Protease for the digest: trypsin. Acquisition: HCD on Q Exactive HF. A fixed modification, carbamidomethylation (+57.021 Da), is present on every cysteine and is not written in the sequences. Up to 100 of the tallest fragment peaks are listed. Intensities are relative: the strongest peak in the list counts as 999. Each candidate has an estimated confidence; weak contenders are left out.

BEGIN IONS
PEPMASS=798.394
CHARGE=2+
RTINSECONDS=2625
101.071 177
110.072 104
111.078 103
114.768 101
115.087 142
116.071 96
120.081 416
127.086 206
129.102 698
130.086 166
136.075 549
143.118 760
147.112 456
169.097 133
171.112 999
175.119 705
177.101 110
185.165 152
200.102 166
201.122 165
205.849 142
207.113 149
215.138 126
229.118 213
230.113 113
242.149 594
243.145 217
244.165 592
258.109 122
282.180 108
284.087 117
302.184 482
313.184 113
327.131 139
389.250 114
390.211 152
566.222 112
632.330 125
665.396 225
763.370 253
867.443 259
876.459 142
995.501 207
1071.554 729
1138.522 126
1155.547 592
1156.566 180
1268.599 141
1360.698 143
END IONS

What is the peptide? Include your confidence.
AVAAQCQSDYLTIR (very high, 99%)

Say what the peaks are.
101.071	Q immonium
136.075	Y immonium
143.118	a2
171.112	b2
175.119	y1
242.149	b3
313.184	b4
389.250	y3
665.396	y5
867.443	y7
995.501	y8
1138.522	y9-NH3
1155.547	y9